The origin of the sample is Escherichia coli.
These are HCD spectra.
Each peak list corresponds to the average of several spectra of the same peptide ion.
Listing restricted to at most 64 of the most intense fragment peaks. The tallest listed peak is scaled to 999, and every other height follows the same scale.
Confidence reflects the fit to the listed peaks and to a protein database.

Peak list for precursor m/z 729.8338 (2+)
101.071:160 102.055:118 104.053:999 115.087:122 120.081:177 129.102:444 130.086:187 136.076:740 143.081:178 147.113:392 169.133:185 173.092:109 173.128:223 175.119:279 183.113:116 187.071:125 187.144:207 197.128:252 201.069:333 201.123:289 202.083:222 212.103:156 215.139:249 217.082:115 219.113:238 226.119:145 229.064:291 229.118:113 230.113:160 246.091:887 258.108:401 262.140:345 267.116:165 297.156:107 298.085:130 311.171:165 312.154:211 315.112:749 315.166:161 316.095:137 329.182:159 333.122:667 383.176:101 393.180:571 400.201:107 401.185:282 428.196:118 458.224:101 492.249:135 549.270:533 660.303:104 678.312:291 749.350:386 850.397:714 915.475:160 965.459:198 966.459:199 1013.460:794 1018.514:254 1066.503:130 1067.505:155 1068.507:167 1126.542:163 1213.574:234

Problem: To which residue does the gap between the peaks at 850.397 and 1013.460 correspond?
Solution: The gap comes to 163.063. The residue that fits is tyrosine (Y), residue mass 163.063.

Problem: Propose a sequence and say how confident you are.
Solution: MNSLYTAEGVMDK
How sure: very strong

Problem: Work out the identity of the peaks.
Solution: 102.06 immonium E | 104.05 immonium M | 129.10 y1-H2O | 130.09 y1-NH3 | 136.08 immonium Y | 147.11 y1 | 173.09 int. TA | 173.13 int. SL-CO | 183.11 int. SL-H2O | 187.07 int. EG | 201.12 int. SL | 202.08 int. NS | 229.06 b2-NH3 | 246.09 b2 | 258.11 int. AEG | 262.14 y2 | 297.16 int. NSL-H2O | 315.11 b3-H2O | 315.17 int. NSL | 316.10 b3-NH3 | 333.12 b3 | 393.18 y3 | 428.20 b4-H2O | 492.25 y4 | 549.27 y5 | 660.30 y6-H2O | 678.31 y6 | 749.35 y7 | 850.40 y8 | 1013.46 y9 | 1126.54 y10 | 1213.57 y11

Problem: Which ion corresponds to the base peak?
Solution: The annotation at m/z 104.053 is immonium M, which stands for the immonium ion of methionine.

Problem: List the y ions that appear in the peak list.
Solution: y1, y2, y3, y4, y5, y6, y7, y8, y9, y10 and y11.